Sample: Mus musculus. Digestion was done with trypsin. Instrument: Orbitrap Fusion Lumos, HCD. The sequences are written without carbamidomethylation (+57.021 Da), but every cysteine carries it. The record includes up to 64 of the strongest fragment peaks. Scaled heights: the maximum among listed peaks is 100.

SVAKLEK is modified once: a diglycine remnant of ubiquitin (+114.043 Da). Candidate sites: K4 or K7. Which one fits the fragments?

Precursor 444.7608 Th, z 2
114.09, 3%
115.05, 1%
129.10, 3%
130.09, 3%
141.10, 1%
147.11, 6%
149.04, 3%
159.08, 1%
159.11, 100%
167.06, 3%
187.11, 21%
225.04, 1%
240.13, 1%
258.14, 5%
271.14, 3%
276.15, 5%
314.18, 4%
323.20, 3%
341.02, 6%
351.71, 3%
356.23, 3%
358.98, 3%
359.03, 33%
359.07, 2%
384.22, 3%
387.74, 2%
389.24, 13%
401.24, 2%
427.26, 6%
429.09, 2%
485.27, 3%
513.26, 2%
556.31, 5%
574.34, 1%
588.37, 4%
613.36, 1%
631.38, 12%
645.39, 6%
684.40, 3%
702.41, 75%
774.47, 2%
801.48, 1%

K4 accounts for y1+ at 147.11, y2+ at 276.15 and y3+ at 389.24, which K7 cannot do. The residue carrying it is K4: SVAK[GG]LEK.

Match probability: 99%
Assigned peaks: y1+ (147.11), y2+ (276.15), y3+ (389.24), y4+ (631.38), y5+ (702.41), y5++ (351.71), y6+ (801.48), y6++ (401.24), b2+ (187.11), b3+ (258.14), b5+ (613.36), y1-H2O+ (129.10), y1-NH3+ (130.09), y5-H2O+ (684.40), b3-H2O+ (240.13), a2+ (159.11), internal AK[GG] (314.18), internal K[GG]L (356.23), internal AK[GG]L (427.26), internal K[GG]LE (485.27), internal AK[GG]LE (556.31)